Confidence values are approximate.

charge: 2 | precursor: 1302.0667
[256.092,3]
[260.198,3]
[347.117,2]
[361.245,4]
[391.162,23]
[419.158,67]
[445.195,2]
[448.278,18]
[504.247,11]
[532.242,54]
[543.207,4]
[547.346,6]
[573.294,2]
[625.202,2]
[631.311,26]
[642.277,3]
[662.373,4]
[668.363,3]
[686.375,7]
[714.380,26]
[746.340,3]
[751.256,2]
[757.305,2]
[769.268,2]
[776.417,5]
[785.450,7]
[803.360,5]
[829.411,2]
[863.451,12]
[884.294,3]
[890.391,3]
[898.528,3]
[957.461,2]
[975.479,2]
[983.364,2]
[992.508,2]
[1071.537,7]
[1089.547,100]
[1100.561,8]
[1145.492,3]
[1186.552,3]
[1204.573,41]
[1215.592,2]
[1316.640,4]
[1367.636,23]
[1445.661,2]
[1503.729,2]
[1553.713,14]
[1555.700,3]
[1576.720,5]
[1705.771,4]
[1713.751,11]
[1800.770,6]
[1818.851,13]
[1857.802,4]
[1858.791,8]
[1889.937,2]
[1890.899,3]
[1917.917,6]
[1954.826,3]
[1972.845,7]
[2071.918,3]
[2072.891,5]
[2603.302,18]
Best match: TN(-17.03)GYIVDGSC(+57.02)WYDPESNDVSTLK [70%]
Neutral mass: 2602.119 Da
Fragment annotation:
[256.092,3] <b3>
[260.198,3] <y2>
[347.117,2] <internal C(+57.02)W>
[361.245,4] <y3>
[391.162,23] <a4>
[419.158,67] <b4>
[445.195,2] <unknown>
[448.278,18] <y4>
[504.247,11] <a5>
[532.242,54] <b5>
[543.207,4] <internal PESND>
[547.346,6] <y5>
[573.294,2] <unknown>
[625.202,2] <unknown>
[631.311,26] <b6>
[642.277,3] <internal PESNDV>
[662.373,4] <y6>
[668.363,3] <unknown>
[686.375,7] <unknown>
[714.380,26] <unknown>
[746.340,3] <b7>
[751.256,2] <unknown>
[757.305,2] <unknown>
[769.268,2] <unknown>
[776.417,5] <y7>
[785.450,7] <unknown>
[803.360,5] <b8>
[829.411,2] <unknown>
[863.451,12] <y8>
[884.294,3] <unknown>
[890.391,3] <b9>
[898.528,3] <unknown>
[957.461,2] <unknown>
[975.479,2] <unknown>
[983.364,2] <unknown>
[992.508,2] <unknown>
[1071.537,7] <y10-H2O>
[1089.547,100] <y10>
[1100.561,8] <unknown>
[1145.492,3] <unknown>
[1186.552,3] <unknown>
[1204.573,41] <y11>
[1215.592,2] <unknown>
[1316.640,4] <unknown>
[1367.636,23] <y12>
[1445.661,2] <unknown>
[1503.729,2] <unknown>
[1553.713,14] <y13>
[1555.700,3] <unknown>
[1576.720,5] <unknown>
[1705.771,4] <unknown>
[1713.751,11] <y14>
[1800.770,6] <y15>
[1818.851,13] <unknown>
[1857.802,4] <y16>
[1858.791,8] <y16 M+1>
[1889.937,2] <unknown>
[1890.899,3] <unknown>
[1917.917,6] <unknown>
[1954.826,3] <y17-H2O>
[1972.845,7] <y17>
[2071.918,3] <unknown>
[2072.891,5] <unknown>
[2603.302,18] <unknown>

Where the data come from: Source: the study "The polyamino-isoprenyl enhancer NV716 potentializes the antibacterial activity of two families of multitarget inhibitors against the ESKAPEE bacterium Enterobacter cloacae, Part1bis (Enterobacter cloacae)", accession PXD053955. Sample origin: Enterobacter cloacae. Experimental condition: strain: ATCC 23355; material: cell lysate; extract: streptavidin enrichment of click-labelled proteins. Protease: trypsin. Instrument of acquisition: Q Exactive Plus. Fragment m/z values are singly charged equivalents where a charge could be assigned, and as recorded otherwise.